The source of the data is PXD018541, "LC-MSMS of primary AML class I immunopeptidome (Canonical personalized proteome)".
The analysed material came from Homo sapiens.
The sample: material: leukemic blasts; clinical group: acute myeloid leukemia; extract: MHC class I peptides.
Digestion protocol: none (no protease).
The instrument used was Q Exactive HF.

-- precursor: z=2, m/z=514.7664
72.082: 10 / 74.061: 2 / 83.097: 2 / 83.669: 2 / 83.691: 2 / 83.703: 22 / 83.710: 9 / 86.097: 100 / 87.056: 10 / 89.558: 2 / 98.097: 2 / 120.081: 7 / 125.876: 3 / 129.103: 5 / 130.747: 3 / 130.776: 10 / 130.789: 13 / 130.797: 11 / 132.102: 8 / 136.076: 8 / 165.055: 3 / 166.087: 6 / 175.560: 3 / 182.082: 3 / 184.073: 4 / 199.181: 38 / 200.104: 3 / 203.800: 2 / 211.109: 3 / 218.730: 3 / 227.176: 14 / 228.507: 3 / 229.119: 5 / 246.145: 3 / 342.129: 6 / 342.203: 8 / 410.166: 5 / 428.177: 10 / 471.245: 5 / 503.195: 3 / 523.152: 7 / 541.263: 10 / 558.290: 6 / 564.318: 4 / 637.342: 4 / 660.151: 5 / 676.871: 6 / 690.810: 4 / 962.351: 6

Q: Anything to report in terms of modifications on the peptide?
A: The answer is no.

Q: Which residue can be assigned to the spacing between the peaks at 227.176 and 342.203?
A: Measured gap 115.027 versus residue mass 115.027: a match to aspartate (D).

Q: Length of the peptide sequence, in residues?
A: 9 residues.

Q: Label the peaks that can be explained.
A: immonium T (74.06); immonium L/I (86.10); immonium N (87.06); y(1)+ (132.10); a(2)+ (199.18); b(2)+ (227.18); y(2)-NH3+ (229.12); y(2)+ (246.15); internal DEP (342.13); b(3)+ (342.20); b(4)+ (471.25); y(5)-NH3+ (541.26); y(5)+ (558.29)

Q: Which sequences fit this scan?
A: ILDEPTNNL (confident)